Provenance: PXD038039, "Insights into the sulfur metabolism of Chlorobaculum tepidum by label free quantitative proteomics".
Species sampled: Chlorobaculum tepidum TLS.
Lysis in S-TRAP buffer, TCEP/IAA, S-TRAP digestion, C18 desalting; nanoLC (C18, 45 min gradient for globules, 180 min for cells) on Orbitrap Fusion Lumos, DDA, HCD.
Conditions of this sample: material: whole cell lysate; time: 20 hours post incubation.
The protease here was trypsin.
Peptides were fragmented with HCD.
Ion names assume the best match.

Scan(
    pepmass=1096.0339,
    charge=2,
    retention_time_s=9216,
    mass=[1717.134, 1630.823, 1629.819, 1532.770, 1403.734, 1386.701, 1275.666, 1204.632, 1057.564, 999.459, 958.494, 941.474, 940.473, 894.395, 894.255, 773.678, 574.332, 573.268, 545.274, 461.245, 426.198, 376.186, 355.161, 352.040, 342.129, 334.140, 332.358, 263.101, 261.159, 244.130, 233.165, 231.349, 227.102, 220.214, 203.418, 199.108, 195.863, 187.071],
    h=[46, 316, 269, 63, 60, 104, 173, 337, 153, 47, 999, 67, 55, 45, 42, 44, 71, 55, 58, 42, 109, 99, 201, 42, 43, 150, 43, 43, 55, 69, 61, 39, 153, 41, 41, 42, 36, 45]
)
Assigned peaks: 187.071 is b2, 199.108 is internal PE-CO, 227.102 is internal PE, 233.165 is internal FL-CO, 261.159 is internal FL, 263.101 is internal DF, 334.140 is b3, 342.129 is internal DPE, 355.161 is internal PEQ, 376.186 is internal DFL, 426.198 is internal PEQA, 461.245 is y4, 573.268 is internal PEQAF, 574.332 is y5, 941.474 is y9-NH3, 958.494 is y9, 1057.564 is y10, 1204.632 is y11, 1275.666 is y12, 1386.701 is y13-NH3, 1403.734 is y13, 1532.770 is y14, 1629.819 is y15, 1630.823 is y15+i
Possible identities:
* ADFLDPEQAFVPSAELTANR: 0.99
PTMs: none
Calculated monoisotopic mass: 2190.0593 Da
Explained intensity: 85%
Cleavages seen: 11 of 19
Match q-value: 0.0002
Protein's organism: Chlorobaculum tepidum
Precursor neutral mass: 2190.053 Da
Termini: one end was not made by the enzyme
Order not shown by the fragments: A1-D2, L4-D5, P12-E15, T17-R20